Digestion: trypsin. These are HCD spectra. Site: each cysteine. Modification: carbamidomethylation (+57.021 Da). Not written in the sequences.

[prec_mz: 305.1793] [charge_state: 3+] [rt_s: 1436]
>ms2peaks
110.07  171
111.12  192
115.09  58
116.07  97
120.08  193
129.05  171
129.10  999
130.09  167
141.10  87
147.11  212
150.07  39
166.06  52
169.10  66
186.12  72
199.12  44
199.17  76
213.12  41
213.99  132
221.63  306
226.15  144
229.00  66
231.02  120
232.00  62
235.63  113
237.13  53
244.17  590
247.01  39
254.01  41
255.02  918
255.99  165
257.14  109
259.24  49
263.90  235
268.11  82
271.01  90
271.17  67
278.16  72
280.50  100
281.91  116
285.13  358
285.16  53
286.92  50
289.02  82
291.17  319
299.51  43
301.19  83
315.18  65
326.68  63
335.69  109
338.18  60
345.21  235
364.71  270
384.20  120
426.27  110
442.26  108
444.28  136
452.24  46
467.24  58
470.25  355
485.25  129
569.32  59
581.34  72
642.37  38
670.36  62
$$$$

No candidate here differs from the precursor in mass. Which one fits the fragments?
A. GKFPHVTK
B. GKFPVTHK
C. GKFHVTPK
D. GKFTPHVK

Answer: C
b and y ions with a match: 5 for A, 5 for B, 14 for C and 5 for D.

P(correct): 99%
Marked peaks:
y1: 147.11
y2: 244.17
y3: 345.21
y4: 444.28
y5: 581.34
y5²⁺: 291.17
y6²⁺: 364.71
b2: 186.12
b4: 470.25
b4²⁺: 235.63
b5: 569.32
b5²⁺: 285.16
b6: 670.36
b6²⁺: 335.69
y1-H2O: 129.10
y1-NH3: 130.09
y2-H2O: 226.15
y4-H2O: 426.27
b2-NH3: 169.10
b3-H2O: 315.18
b4-H2O: 452.24
b6-H2O²⁺: 326.68
a4: 442.26
a6: 642.37
parent-NH3³⁺: 299.51
int HVT: 338.18
int FHV: 384.20
int FHVT: 485.25
immonium H: 110.07
immonium F: 120.08